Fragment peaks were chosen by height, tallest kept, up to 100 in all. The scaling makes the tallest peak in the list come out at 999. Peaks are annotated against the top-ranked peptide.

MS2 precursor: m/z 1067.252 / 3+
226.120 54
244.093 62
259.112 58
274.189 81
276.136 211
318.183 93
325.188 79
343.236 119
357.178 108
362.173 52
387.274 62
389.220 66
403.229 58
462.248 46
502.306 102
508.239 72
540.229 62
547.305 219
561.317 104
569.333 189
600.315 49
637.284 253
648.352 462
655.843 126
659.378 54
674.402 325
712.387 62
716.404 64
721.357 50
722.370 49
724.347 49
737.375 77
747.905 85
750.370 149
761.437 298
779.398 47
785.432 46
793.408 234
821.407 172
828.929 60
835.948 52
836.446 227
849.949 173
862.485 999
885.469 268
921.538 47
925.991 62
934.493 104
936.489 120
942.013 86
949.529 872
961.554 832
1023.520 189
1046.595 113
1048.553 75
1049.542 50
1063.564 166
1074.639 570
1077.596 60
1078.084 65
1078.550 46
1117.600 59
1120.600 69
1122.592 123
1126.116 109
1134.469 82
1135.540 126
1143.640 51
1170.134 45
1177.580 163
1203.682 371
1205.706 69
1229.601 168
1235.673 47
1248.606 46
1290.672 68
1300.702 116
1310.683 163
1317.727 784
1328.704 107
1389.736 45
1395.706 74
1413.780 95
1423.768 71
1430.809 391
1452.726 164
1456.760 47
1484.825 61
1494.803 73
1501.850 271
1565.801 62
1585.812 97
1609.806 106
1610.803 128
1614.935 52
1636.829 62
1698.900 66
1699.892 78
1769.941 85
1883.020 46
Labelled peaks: 274.189 -> y2, 387.274 -> y3, 547.305 -> y4, 648.352 -> y5, 761.437 -> y6, 862.485 -> y7, 961.554 -> y8, 1074.639 -> y9, 1203.682 -> y10, 1317.727 -> y11, 1430.809 -> y12, 1501.850 -> y13, 1614.935 -> y14, 1126.116 -> y20++, 276.136 -> b2, 600.315 -> b5, 737.375 -> b6, 836.446 -> b7, 949.529 -> b8, 1143.640 -> b10, 1456.760 -> b13, 1585.812 -> b14, 793.408 -> b14++, 1698.900 -> b15, 849.949 -> b15++, 1769.941 -> b16, 885.469 -> b16++, 1883.020 -> b17, 942.013 -> b17++, 1063.564 -> b19++, 1413.780 -> y12-NH3, 1484.825 -> y13-NH3, 1117.600 -> y20-NH3++, 259.112 -> b2-NH3, 1310.683 -> b12-NH3, 921.538 -> a8, 226.120 -> int QP, 244.093 -> int NE, 325.188 -> int PQV, 357.178 -> int LNE, 462.248 -> int PQVH, 508.239 -> int PPPSE, 540.229 -> int PPSEE, 561.317 -> int PQVHV, 637.284 -> int PPPSEE, 674.402 -> int PQVHVL, 1699.892 -> b15 isotope
Peptide matches:
- FQPQVHVLPPPSEELALNELVTLTC[+57.0215]LVR (very high)
Modified residues: carbamidomethylation on C25
Elemental formula: C145H235N37O42S
Calculated mass: 3198.7111 Da
Intensity explained: 68%
Bonds covered: 20 of 27
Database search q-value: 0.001
Stretches of unproven order: F1-Q2, P3-V5, P11-E13, V27-R28

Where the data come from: Sample source (organism): Equus caballus. Sample details: material: airway mucus from bronchoalveolar lavage fluid; extract: Alcian Blue precipitated mucus pellet, FASP tryptic digest. The proteins were cleaved with trypsin. Tandem mass spectra were obtained on Q Exactive HF by means of HCD fragmentation.